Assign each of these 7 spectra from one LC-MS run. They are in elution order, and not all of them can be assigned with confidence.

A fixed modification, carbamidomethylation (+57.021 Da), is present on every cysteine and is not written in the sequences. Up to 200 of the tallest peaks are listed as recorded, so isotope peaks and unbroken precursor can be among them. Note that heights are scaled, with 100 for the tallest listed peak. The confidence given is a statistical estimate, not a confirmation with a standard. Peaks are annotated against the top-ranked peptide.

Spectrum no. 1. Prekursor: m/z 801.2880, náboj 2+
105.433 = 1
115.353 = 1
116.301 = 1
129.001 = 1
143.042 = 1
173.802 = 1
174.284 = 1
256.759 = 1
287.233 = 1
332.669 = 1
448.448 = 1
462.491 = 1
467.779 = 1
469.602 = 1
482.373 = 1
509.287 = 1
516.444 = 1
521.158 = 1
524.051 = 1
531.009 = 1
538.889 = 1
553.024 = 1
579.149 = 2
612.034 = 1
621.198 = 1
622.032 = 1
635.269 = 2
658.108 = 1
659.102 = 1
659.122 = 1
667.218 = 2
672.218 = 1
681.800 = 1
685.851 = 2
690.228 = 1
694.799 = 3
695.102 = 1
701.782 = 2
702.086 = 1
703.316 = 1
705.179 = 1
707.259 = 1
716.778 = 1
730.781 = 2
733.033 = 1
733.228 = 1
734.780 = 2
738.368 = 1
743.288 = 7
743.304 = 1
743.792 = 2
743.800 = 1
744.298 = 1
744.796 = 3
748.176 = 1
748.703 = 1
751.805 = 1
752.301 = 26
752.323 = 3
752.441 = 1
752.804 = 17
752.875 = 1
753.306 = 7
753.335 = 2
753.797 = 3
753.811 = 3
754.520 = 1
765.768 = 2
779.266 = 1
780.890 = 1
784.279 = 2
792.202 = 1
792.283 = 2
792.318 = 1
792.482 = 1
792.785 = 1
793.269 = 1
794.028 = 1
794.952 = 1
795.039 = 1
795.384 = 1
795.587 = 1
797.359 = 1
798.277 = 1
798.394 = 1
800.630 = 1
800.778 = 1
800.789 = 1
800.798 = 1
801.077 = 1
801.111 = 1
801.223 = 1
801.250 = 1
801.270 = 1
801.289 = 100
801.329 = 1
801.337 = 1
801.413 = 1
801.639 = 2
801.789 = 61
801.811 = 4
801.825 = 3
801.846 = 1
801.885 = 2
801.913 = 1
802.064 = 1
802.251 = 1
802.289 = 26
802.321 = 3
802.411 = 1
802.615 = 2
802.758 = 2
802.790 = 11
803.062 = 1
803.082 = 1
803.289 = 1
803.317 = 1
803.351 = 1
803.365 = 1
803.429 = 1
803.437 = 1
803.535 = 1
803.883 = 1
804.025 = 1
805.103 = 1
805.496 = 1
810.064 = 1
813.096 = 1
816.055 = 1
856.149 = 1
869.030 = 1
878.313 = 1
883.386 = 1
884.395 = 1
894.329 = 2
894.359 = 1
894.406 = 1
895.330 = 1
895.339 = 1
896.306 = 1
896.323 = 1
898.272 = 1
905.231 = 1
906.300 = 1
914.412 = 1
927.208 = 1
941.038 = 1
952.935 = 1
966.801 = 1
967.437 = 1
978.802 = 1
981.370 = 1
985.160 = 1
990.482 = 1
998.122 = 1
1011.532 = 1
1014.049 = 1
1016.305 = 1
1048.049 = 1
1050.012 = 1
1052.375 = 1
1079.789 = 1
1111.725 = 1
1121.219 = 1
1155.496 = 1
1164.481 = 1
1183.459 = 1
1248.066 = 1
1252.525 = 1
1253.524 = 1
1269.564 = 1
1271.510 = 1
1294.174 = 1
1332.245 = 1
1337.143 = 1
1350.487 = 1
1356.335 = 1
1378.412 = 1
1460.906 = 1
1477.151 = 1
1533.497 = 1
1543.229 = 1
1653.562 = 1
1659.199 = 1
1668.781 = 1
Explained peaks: y8 = 894.329, y9 = 981.370, y11 = 1183.459, y12 = 1350.487, b5 = 621.198, b8 = 896.306, y9-H3PO4 = 883.386, y12-NH3++ = 667.218, b6-H2O = 690.228, b8-H2O = 878.313, b10-H3PO4 = 1052.375, parent-H3PO4++ = 752.301, parent-H2O++ = 792.283, parent-H3PO4++ M+1 = 752.804, parent-H3PO4++ M+2 = 753.306, parent-H3PO4++ M+3 = 753.811, parent-H2O++ M+1 = 792.785, y9-H3PO4 M+1 = 884.395, y8 M+1 = 895.330
Peptide: HNS(+79.97)TTSSTSS(+79.97)GGYR
Posterior probability: 40%
Other possibilities: HNS(+79.97)TTSSTS(+79.97)SGGYR (25%); HNS(+79.97)TTSS(+79.97)TSSGGYR (10%); HNS(+79.97)TTSSTSSGGY(+79.97)R (5%); other (20%)
The site of the modification is ambiguous.

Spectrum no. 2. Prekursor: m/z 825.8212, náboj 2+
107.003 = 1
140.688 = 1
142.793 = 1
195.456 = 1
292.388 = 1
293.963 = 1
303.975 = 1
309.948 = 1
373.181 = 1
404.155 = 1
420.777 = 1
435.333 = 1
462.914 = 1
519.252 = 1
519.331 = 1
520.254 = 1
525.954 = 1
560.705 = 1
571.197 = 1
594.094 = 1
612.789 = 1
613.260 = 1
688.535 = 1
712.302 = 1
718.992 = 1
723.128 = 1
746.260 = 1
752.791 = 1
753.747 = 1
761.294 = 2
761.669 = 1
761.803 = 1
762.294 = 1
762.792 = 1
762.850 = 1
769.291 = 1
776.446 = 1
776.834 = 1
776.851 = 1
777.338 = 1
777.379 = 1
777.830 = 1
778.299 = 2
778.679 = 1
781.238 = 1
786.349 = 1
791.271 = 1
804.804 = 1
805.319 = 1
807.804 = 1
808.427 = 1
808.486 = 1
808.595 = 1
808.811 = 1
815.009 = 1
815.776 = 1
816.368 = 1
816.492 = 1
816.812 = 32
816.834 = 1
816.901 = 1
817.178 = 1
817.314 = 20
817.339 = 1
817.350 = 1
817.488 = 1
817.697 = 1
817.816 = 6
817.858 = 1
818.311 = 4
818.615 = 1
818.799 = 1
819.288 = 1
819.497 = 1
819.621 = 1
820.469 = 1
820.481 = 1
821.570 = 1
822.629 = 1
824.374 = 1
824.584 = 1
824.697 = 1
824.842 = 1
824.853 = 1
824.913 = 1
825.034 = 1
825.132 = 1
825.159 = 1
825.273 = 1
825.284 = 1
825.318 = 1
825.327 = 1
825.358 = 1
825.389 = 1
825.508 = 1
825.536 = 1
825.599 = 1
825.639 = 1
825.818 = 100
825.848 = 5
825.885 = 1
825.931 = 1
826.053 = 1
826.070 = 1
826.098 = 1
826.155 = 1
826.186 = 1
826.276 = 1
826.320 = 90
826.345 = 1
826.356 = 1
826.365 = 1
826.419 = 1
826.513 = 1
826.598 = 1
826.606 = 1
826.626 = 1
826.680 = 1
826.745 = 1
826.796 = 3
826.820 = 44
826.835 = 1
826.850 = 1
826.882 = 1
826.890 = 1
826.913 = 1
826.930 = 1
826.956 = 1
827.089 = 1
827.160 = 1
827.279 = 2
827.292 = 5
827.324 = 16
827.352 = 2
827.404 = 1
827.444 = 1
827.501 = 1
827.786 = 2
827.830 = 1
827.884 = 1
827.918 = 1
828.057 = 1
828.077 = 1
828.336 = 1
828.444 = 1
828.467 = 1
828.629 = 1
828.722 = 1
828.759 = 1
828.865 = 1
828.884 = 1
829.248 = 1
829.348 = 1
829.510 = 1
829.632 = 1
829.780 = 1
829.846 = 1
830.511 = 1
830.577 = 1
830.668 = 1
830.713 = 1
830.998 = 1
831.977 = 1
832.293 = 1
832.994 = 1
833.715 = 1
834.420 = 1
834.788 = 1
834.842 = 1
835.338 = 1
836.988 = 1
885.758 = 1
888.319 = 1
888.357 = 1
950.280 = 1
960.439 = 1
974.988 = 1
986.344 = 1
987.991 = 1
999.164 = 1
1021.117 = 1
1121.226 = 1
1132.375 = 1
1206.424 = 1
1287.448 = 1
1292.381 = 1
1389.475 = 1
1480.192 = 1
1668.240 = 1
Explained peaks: y4 = 519.252, y11++ = 761.294, b3 = 373.181, b8 = 1132.375, b10 = 1389.475, y7-H2O = 888.357, parent-H2O++ = 816.812, parent++ = 825.818, y4 M+1 = 520.254, y11++ M+1 = 761.803
Peptide: ESRY(+79.97)EEEEEQSR
Posterior probability: 60%
Other possibilities: ES(+79.97)RYEEEEEQSR (30%)
The site of the modification is ambiguous.
Protein match: FACT complex subunit SPT16 (SUPT16H, Q9Y5B9)
Taxon: Homo sapiens

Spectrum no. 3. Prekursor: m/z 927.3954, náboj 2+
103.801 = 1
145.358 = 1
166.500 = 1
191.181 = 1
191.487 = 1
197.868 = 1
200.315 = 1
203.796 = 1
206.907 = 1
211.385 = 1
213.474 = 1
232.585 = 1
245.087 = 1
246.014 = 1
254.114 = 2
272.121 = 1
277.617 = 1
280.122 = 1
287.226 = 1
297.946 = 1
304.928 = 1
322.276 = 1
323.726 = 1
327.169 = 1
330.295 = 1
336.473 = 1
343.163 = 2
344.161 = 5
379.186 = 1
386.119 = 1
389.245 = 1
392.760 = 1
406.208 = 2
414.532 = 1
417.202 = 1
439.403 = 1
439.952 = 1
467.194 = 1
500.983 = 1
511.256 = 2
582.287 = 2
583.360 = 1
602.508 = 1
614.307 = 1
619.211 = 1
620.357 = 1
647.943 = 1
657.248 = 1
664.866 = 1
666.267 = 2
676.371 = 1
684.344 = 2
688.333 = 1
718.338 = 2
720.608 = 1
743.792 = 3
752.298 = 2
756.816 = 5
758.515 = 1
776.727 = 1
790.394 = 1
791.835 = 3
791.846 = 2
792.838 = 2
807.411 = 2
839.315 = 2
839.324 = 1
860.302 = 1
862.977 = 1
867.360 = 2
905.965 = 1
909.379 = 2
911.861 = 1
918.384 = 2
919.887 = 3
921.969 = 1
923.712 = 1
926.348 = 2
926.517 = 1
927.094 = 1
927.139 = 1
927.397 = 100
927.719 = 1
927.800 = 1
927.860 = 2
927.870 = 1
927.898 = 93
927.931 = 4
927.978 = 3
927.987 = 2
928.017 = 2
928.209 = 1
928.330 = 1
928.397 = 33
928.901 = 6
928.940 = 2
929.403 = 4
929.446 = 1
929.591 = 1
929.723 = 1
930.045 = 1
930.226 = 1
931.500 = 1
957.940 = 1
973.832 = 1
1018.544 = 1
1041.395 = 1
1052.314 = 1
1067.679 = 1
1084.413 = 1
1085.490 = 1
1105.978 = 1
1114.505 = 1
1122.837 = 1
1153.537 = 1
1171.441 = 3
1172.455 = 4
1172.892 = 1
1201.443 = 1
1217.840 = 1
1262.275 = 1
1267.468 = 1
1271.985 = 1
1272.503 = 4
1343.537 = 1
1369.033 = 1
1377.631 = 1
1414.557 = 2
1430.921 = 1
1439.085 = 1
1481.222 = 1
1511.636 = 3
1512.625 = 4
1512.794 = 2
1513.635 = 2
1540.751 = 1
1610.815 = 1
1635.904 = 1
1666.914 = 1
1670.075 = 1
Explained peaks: y6 = 752.298, y7 = 839.315, y10 = 1084.413, y11 = 1171.441, y12 = 1272.503, y13 = 1343.537, y14 = 1414.557, y15 = 1511.636, y16++ = 791.835, b3 = 272.121, b4 = 343.163, b6 = 511.256, b7 = 582.287, b16 = 1377.631, b3-H2O = 254.114, parent-H2O++ = 918.384, parent++ = 927.397, internal SAPA = 327.169
Peptide: SPSAPAATSSASSSTSSY(+79.97)K
Posterior probability: 99%
Modified residues: phosphorylation on Y18
Calculated monoisotopic mass: 1852.7728 Da
Matched intensity: 35%
Protein match: Leucine-rich repeat-containing protein 41 (LRRC41, Q15345)
Taxon: Homo sapiens

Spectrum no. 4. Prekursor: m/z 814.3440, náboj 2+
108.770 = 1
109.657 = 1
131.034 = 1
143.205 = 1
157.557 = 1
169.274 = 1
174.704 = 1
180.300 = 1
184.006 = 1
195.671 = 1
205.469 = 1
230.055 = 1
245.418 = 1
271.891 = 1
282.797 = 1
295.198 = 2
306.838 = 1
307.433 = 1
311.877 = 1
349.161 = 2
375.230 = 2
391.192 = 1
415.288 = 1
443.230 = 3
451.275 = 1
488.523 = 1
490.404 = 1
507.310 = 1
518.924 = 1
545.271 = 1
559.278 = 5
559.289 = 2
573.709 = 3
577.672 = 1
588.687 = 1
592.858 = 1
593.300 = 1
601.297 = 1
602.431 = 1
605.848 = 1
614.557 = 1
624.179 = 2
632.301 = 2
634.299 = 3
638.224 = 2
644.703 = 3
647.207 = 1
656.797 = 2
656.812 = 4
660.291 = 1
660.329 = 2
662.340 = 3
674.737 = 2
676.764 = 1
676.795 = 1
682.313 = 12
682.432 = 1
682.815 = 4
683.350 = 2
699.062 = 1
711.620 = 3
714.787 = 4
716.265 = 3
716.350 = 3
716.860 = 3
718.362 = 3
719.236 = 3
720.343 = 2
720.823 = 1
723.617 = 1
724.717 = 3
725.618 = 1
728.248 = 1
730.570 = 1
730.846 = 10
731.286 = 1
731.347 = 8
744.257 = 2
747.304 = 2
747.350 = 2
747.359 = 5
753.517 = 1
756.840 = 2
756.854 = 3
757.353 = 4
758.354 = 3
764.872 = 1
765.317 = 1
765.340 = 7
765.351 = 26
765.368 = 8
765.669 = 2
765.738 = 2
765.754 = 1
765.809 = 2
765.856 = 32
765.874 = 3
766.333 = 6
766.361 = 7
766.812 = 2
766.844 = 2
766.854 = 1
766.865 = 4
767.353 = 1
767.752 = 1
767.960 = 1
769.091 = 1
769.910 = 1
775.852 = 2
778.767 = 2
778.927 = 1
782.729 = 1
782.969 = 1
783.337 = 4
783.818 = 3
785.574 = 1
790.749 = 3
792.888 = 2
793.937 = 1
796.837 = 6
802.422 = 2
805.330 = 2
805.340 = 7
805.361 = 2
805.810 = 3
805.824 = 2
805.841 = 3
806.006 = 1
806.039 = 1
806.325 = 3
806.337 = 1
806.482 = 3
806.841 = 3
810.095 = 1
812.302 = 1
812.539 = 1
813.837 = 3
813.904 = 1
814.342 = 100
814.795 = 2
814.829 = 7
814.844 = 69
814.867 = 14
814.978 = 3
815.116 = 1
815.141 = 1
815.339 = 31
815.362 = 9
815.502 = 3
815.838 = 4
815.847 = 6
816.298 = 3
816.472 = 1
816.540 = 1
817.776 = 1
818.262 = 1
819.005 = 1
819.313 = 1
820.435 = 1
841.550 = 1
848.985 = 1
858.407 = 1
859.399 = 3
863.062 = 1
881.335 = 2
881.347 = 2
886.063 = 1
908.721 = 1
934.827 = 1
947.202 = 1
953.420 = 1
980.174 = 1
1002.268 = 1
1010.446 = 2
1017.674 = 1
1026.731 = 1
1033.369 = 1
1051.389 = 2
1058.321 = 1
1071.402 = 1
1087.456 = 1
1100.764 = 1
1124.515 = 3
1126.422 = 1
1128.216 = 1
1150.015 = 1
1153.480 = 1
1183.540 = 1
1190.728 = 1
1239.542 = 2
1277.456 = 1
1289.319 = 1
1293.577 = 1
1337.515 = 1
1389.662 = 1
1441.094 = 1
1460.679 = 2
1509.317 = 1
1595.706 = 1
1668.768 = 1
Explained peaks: y6 = 559.278, y7 = 660.329, y8 = 747.359, y14++ = 682.313, y15 = 1460.679, y15++ = 730.846, b7 = 744.257, b8 = 881.335, b8-H3PO4 = 783.337, b10-H2O = 1051.389, a7 = 716.265, parent-H3PO4++ = 765.351, parent-H2O++ = 805.340, parent-NH3++ = 805.824, parent++ = 814.342, y14++ M+1 = 682.815, y15++ M+1 = 731.347, parent++ M+1 = 814.844
Peptide: S(+79.97)PASSFSHSTPSGNGK
Posterior probability: 90%
Modified residues: phosphorylation on S1
Calculated monoisotopic mass: 1626.6675 Da
Matched intensity: 42%
Protein match: Microtubule-associated protein 1A (MAP1A, P78559)
Taxon: Homo sapiens

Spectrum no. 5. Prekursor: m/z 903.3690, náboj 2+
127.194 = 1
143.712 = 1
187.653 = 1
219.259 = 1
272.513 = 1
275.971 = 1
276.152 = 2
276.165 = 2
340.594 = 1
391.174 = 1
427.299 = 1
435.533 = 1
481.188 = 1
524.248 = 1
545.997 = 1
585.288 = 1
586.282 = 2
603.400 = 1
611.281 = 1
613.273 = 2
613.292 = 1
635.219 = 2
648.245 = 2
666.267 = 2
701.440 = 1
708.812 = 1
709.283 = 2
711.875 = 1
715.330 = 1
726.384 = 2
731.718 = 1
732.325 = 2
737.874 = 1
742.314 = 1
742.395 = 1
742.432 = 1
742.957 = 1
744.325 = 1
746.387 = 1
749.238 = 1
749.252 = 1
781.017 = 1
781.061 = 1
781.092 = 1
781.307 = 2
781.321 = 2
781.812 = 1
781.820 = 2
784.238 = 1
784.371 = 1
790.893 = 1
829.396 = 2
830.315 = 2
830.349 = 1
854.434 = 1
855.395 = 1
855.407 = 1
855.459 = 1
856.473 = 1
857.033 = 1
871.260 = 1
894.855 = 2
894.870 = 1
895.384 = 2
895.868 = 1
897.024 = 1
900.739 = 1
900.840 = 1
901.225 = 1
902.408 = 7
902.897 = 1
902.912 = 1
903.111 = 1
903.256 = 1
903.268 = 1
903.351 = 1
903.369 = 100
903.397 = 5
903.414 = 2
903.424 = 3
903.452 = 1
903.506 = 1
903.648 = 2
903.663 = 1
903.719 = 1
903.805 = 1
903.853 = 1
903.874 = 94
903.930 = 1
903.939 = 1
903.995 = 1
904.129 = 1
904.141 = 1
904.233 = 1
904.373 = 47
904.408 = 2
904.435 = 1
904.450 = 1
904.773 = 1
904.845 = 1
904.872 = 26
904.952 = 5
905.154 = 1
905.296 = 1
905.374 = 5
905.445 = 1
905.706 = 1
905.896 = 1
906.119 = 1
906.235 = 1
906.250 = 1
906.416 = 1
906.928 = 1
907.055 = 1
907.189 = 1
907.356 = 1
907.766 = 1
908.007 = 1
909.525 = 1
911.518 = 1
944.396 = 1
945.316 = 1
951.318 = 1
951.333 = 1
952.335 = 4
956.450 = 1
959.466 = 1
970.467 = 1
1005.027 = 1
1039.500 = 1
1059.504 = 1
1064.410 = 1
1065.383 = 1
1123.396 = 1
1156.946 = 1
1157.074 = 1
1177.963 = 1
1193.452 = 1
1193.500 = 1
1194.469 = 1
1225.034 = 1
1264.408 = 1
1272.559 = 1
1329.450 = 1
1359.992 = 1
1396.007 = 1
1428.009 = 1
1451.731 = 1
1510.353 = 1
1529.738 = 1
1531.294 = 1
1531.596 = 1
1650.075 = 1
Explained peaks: y2 = 276.152, y3 = 391.174, y5 = 749.238, y7 = 951.333, y8 = 1064.410, y9 = 1193.452, y13++ = 781.307, b6 = 613.273, b7 = 742.314, b8 = 855.407, b9 = 956.450, b14++ = 830.315, b10-H2O = 1039.500, parent-NH3++ = 894.855, parent++ = 903.369, y13++ M+1 = 781.812
Peptide: MISSGHELTTDY(+79.97)DEK
Posterior probability: 99%
Modified residues: phosphorylation on Y12
Calculated monoisotopic mass: 1804.7227 Da
Matched intensity: 29%
Protein match: Ubiquitin carboxyl-terminal hydrolase 34 (USP34, Q70CQ2)
Taxon: Homo sapiens

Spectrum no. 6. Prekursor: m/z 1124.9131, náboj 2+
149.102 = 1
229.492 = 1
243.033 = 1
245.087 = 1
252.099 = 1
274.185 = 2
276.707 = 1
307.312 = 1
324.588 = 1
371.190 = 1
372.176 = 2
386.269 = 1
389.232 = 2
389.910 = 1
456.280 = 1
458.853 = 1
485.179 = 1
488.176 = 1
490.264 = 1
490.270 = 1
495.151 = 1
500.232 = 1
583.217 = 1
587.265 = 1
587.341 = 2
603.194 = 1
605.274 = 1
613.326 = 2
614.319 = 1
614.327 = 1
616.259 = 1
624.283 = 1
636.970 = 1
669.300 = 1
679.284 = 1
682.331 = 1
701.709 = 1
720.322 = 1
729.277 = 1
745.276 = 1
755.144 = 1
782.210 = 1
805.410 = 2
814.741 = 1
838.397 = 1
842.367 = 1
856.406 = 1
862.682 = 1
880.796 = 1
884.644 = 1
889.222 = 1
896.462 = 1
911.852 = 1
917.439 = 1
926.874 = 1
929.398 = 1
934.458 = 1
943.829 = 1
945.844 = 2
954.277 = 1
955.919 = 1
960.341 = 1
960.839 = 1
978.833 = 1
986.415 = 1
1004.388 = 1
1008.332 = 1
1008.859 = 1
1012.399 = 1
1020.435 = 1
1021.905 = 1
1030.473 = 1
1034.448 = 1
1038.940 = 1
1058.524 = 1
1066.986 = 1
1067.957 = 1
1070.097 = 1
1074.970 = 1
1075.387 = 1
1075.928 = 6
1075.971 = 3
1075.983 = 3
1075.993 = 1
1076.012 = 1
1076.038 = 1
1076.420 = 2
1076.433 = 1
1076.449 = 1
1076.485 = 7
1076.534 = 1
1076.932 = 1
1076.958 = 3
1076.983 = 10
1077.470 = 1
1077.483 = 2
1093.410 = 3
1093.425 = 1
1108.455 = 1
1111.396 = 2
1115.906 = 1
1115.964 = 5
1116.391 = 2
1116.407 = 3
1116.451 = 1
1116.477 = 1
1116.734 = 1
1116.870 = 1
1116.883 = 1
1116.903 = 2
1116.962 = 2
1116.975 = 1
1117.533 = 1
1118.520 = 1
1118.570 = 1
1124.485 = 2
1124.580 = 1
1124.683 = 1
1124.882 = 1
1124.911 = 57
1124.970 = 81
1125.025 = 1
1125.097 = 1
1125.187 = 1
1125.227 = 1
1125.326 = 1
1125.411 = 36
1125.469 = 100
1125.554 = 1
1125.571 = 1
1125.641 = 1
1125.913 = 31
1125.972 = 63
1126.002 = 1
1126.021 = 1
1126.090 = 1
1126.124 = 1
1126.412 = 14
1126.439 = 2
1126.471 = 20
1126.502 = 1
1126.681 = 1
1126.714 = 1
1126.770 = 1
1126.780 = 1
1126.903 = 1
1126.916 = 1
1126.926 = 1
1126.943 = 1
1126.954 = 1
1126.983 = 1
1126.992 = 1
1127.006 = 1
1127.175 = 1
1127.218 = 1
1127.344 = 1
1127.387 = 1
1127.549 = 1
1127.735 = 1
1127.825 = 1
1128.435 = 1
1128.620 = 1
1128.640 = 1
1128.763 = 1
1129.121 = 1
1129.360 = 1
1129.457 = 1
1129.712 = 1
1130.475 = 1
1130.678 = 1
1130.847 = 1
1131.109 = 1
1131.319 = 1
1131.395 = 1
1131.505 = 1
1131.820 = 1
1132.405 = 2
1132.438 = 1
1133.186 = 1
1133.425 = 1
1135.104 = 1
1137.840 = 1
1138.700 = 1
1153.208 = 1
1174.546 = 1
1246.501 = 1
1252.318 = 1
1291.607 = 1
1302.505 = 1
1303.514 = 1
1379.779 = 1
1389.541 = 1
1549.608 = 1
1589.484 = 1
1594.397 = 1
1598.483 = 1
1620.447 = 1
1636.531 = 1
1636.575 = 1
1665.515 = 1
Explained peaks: y9 = 1004.388, y10 = 1133.425, b3 = 485.179, b8 = 1116.391, y10-NH3 = 1116.407, y13-NH3++ = 745.276, parent-H3PO4++ = 1075.928, parent-H2O++ = 1115.906, parent++ = 1124.911
Peptide: IY(+79.97)QEEEM(+15.99)PESGAGS(+79.97)EFNR
Posterior probability: 50%
Other possibilities: IY(+79.97)QEEEM(+15.99)PES(+79.97)GAGSEFNR (10%); other (40%)
The site of the modification is ambiguous.

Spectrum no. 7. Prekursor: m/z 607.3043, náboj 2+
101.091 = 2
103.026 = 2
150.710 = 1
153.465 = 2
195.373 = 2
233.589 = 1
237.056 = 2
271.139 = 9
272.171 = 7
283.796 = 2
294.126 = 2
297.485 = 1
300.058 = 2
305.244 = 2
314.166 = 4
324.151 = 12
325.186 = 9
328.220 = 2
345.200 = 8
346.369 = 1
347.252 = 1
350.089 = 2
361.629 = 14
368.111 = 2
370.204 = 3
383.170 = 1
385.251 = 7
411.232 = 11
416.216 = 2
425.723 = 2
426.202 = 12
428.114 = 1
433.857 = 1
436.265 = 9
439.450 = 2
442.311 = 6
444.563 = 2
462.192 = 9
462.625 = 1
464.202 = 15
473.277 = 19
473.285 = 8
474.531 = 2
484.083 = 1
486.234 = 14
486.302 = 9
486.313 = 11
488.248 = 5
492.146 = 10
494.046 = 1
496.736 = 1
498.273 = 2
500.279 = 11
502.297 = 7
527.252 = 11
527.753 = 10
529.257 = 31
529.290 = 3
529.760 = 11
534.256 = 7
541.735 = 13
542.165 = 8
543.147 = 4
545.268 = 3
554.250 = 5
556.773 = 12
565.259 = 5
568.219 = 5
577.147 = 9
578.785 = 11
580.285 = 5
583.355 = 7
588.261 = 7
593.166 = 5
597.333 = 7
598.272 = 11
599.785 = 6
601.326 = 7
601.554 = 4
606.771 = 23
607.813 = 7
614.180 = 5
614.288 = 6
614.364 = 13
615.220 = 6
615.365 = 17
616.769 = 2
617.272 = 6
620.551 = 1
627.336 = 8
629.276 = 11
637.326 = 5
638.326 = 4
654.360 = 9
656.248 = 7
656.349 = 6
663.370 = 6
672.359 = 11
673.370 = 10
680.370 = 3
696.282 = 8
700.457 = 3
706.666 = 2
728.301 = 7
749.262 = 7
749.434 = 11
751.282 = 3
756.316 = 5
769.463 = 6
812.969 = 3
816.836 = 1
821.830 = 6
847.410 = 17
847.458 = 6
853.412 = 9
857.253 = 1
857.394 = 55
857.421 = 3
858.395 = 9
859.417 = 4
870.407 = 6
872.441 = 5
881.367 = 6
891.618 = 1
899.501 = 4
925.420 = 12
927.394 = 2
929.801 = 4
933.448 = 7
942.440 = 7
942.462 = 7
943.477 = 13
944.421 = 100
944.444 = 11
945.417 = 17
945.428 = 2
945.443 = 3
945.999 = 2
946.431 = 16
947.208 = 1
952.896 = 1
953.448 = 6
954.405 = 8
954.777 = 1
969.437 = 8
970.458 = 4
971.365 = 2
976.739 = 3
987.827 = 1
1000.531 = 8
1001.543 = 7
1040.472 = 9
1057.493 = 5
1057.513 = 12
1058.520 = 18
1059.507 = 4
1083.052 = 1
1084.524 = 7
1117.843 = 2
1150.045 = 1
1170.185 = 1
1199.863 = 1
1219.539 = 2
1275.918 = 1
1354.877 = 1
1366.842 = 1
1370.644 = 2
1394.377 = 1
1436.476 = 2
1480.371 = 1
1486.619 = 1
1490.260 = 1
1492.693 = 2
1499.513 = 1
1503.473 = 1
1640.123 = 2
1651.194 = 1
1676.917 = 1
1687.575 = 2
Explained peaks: y2 = 272.171, y3 = 385.251, y4 = 486.302, y5 = 614.364, y6 = 857.394, y7 = 944.421, y8 = 1057.513, y8++ = 529.257, y9++ = 578.785, b6 = 728.301, b8 = 942.440, y5-NH3 = 597.333, y7-NH3 = 927.394, y7-NH3++ = 464.202, y8-NH3 = 1040.472, b8-NH3 = 925.420, y8++ M+1 = 529.760, y6 M+1 = 858.395, y7 M+1 = 945.417, y7 M+1 = 945.428
Peptide: GVISY(+79.97)QTLPR
Posterior probability: 99%
Modified residues: phosphorylation on Y5
Calculated monoisotopic mass: 1212.5904 Da
Matched intensity: 29%
Protein match: Pleckstrin homology domain-containing family A member 5 (PLEKHA5, Q9HAU0)
Taxon: Homo sapiens

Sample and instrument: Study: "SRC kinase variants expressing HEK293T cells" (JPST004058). The sample originates from Homo sapiens. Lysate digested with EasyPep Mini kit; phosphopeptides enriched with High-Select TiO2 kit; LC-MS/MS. The sample: strain: HEK293T; material: cell lysate; extract: TiO2 phosphopeptide enrichment. Digestion of the proteins employed trypsin.